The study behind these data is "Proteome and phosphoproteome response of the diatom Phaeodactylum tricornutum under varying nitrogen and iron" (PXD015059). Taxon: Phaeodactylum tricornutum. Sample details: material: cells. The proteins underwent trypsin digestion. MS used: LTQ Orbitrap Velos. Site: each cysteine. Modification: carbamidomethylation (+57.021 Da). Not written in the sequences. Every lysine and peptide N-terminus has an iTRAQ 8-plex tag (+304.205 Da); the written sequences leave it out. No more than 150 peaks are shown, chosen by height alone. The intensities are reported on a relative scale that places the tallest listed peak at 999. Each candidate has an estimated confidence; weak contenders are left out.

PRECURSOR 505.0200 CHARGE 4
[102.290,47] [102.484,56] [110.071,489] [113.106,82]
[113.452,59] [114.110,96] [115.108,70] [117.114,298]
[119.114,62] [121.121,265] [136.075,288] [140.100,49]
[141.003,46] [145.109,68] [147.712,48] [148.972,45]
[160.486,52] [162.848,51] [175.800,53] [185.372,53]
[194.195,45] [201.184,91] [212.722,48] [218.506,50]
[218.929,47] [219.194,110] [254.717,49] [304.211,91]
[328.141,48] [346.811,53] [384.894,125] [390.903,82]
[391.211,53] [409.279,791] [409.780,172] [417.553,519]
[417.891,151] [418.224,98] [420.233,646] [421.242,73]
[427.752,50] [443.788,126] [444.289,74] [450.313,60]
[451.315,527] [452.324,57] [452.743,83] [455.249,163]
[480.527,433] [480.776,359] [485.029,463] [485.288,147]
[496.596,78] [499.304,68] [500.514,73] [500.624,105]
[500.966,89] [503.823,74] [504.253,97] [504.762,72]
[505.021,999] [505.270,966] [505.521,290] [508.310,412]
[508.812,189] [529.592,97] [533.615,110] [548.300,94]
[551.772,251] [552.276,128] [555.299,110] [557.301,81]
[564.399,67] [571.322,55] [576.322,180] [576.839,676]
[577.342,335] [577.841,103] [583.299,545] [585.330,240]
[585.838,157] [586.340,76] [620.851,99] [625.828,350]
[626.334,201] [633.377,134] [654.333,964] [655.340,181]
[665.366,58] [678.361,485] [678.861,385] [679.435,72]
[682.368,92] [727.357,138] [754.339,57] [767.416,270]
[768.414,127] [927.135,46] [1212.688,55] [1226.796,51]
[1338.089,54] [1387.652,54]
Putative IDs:
* DYAIHES(ph)PIRK: near certain, 99%
Modifications: phosphorylation on S7; Bonds covered: 8 of 10; Protein match: Uncharacterized protein (PTTT1_LOCUS10466, A0A8J9S4M6); Neutral mass: 2016.051 Da; Stretches of unproven order: E6-S7, P8-I9
Peak assignments: imm H = 110.071; reporter = 113.106; reporter = 114.110; reporter = 115.108; reporter = 117.114; reporter = 119.114; reporter = 121.121; imm Y = 136.075; y2++ = 304.211; y4++ = 409.279; y4++ isotope = 409.780; y7+++ = 417.553; y7+++ isotope = 417.891; y7+++ 2nd isotope = 418.224; b1 = 420.233; y5-H3PO4++ = 443.788; y5-H3PO4++ isotope = 444.289; y1 = 451.315; b5++ = 452.743; y8+++ = 455.249; parent-H3PO4++++ = 480.527; parent-H3PO4++++ isotope = 480.776; parent-H2O++++ = 500.514; parent++++ = 505.021; parent++++ isotope = 505.270; parent++++ 2nd isotope = 505.521; y6-H3PO4++ = 508.310; y6-H3PO4++ isotope = 508.812; b7-H3PO4++ = 551.772; b7-H3PO4++ isotope = 552.276; a2 = 555.299; y6++ = 557.301; y7-H3PO4++ = 576.839; y7-H3PO4++ isotope = 577.342; y7-H3PO4++ 2nd isotope = 577.841; b2 = 583.299; y7++ = 625.828; y7++ isotope = 626.334; y8-H3PO4++ = 633.377; b3 = 654.333; b3 isotope = 655.340; y8++ = 682.368; b4 = 767.416; b4 isotope = 768.414